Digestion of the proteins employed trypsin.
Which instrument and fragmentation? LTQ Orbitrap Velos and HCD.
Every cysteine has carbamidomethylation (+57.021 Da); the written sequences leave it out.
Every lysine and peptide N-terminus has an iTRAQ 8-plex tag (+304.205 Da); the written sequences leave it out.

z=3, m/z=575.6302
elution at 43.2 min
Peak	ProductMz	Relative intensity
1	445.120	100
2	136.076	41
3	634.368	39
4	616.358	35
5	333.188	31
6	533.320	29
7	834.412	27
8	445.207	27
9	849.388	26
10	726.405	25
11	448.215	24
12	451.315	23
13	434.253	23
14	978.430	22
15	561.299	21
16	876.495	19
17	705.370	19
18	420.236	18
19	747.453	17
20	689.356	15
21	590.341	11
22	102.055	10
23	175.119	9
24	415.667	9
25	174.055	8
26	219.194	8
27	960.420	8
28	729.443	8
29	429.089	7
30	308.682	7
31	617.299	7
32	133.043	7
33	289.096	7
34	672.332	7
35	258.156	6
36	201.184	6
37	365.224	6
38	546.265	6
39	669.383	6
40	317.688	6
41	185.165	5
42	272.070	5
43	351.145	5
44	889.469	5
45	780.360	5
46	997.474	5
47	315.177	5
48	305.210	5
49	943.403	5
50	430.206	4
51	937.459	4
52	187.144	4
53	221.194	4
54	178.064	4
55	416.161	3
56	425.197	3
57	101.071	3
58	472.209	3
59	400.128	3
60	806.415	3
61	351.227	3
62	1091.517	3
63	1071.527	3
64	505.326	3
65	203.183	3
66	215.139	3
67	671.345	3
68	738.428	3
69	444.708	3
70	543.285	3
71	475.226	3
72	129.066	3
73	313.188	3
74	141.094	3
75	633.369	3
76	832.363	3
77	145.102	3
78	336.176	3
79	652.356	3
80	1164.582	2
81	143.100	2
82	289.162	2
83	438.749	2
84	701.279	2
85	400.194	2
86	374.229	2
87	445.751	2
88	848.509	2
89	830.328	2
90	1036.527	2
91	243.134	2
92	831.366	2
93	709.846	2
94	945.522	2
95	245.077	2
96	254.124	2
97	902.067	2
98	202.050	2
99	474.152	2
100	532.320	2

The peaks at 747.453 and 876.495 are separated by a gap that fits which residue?
The spacing comes out at 129.042. That corresponds to glutamate (E), residue mass 129.043.

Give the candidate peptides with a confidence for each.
{"EVTIECQIDGTR": "almost certain"}

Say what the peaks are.
101.071 -> Q immonium | 102.055 -> E immonium | 133.043 -> C(cam) immonium | 175.119 -> y1 | 187.144 -> internal-TI-28 | 215.139 -> internal-TI | 243.134 -> internal-IE | 258.156 -> y2-18 | 289.096 -> internal-CQ | 305.210 -> tag ion | 315.177 -> y3-18 | 333.188 -> y3 | 336.176 -> y6-18^2 | 425.197 -> y7^2 | 430.206 -> y4-18 | 434.253 -> b1 | 448.215 -> y4 | 505.326 -> a2 | 533.320 -> b2 | 543.285 -> y5-18 | 546.265 -> y9^2 | 561.299 -> y5 | 616.358 -> b3-18 | 634.368 -> b3 | 671.345 -> y6-18 | 672.332 -> y6-17 | 689.356 -> y6 | 729.443 -> b4-18 | 747.453 -> b4 | 832.363 -> y7-17 | 848.509 -> a5 | 849.388 -> y7 | 876.495 -> b5 | 960.420 -> y8-18 | 978.430 -> y8 | 1036.527 -> b6 | 1091.517 -> y9 | 1164.582 -> b7

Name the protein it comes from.
Sodium/potassium-transporting ATPase subunit beta-3 (Atp1b3, Q63377, Rattus norvegicus), residues 245 to 256.

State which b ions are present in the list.
b1, b2, b3, b4, b5, b6 and b7.